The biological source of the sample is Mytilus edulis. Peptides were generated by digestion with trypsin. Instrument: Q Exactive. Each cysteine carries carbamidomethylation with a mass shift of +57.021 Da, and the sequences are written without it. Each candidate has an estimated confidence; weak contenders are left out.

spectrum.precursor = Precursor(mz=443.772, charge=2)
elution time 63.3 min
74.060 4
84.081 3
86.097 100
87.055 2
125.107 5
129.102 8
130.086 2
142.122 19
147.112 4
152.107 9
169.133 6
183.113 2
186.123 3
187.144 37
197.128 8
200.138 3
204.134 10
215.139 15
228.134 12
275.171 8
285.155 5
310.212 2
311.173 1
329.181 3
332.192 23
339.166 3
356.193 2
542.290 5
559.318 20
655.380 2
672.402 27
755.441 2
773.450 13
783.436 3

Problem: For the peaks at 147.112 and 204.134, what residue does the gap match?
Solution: The peaks are 57.022 apart, matching glycine (G) with residue mass 57.021.

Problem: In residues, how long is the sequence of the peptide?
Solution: Residues: 9.

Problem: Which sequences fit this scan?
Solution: LTLNLGAGK
Certainty: 0.99

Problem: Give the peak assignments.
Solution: [(74.060, "immonium T"), (84.081, "immonium K-17"), (86.097, "immonium L/I"), (87.055, "immonium N"), (129.102, "y1-18"), (130.086, "y1-17"), (147.112, "y1"), (186.123, "y2-18"), (187.144, "a2"), (197.128, "b2-18"), (200.138, "int. LN-28"), (204.134, "y2"), (215.139, "b2"), (228.134, "int. LN"), (275.171, "y3"), (285.155, "int. NLG"), (310.212, "b3-18"), (329.181, "int. TLN"), (332.192, "y4"), (356.193, "int. NLGA"), (542.290, "y6-17"), (559.318, "y6"), (655.380, "y7-17"), (672.402, "y7"), (755.441, "y8-18"), (773.450, "y8")]

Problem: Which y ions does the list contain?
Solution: y1, y2, y3, y4, y6, y7 and y8.